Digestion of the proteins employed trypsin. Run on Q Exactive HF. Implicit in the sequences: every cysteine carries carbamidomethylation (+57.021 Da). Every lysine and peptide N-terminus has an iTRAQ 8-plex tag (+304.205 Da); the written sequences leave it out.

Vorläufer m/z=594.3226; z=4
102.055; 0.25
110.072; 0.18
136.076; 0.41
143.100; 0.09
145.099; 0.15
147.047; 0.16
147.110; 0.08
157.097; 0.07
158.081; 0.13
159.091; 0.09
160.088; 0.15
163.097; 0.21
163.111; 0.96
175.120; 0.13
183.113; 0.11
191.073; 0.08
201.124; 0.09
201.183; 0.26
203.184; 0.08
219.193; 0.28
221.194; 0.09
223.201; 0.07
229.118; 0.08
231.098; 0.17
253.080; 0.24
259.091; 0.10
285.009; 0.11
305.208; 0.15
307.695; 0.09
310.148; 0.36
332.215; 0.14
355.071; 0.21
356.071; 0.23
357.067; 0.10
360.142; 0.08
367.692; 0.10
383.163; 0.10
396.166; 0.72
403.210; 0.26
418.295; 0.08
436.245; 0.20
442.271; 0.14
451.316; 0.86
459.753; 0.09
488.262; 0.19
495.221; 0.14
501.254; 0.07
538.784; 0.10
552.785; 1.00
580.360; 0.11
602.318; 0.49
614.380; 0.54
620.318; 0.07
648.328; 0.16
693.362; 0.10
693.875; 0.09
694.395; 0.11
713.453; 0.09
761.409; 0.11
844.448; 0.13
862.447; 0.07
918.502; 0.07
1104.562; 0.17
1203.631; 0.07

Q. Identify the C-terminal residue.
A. K (lysine).

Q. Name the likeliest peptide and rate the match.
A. HYEALGEVVTEEVYK (high)

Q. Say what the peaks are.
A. b7^2 (552.785); y1 (451.316); y2 (614.380); b8^2 (602.318); Imm-Y (136.076); b4^2 (403.210); Imm-E (102.055); b6^2 (488.262); Imm-H (110.072); b7 (1104.562); b1 (442.271); b3^2 (367.692); y3 (713.453); b5^2 (459.753); y2^2 (307.695); internal-TEE (360.142); b8 (1203.631); b5 (918.502)